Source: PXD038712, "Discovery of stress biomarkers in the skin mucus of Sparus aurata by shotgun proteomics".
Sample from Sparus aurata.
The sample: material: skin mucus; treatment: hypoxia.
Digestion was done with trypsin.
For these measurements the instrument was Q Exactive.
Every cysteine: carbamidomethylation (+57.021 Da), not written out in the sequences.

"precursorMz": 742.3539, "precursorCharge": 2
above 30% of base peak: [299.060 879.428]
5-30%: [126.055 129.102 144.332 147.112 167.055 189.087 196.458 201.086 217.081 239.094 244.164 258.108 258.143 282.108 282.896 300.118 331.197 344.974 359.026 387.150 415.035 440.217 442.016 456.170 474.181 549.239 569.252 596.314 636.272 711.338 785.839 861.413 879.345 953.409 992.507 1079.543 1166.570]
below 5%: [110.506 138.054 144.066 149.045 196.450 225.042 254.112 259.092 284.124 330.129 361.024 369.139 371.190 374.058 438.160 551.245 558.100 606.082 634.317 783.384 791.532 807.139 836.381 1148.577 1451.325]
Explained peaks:
- y1-H2O, 129.10
- y1, 147.11
- a2, 189.09
- b2, 217.08
- y2, 244.16
- internal-PAD, 284.12
- b3-H2O, 300.12
- y3, 331.20
- b4-H2O, 387.15
- y8^2+, 440.22
- b5-H2O, 474.18
- internal-PADHQ, 549.24
- y5, 596.31
- y12^2+, 634.32
- internal-PADHQS, 636.27
- y6, 711.34
- y8-H2O, 861.41
- y8, 879.43
- y9, 992.51
- y10, 1079.54
- y11, 1166.57
Plausible peptides: {"DTTSSLPADHQSPK": "high"}
Calculated mass: 1482.6951 Da | Mass error: -1.2 ppm | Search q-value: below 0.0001